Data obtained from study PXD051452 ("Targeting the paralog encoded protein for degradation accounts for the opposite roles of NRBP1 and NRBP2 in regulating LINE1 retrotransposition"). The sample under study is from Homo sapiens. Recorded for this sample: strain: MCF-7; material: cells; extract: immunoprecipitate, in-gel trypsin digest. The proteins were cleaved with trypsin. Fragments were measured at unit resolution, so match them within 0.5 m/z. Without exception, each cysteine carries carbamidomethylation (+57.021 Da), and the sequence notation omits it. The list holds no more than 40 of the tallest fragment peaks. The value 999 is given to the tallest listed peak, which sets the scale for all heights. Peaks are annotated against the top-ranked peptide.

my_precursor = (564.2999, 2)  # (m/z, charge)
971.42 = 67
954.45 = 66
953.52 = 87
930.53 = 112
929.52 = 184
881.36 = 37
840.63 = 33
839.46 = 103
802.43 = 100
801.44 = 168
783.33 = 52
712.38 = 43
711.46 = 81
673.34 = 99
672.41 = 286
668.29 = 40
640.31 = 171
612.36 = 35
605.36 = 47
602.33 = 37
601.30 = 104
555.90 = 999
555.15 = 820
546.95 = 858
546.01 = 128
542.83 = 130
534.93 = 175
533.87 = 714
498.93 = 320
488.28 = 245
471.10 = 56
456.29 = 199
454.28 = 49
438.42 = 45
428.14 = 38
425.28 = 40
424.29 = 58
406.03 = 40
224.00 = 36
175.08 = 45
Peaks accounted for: y1 at 175.08, a3 at 428.14, b3 at 456.29, y4 at 488.28, p-H2O++ at 555.15, y5 at 601.30, y5 13C at 602.33, a5 at 612.36, b5 at 640.31, y6 at 672.41, y6 13C at 673.34, b6 at 711.46, b6 13C at 712.38, y7 at 801.44, y7 13C at 802.43, b7 at 839.46, b7 13C at 840.63, y8 at 929.52, y8 13C at 930.53, b8 at 953.52, b8 13C at 954.45
Hits: {"(+42.01)-RQEAIAQNR": "80%", "anything else": "20%"}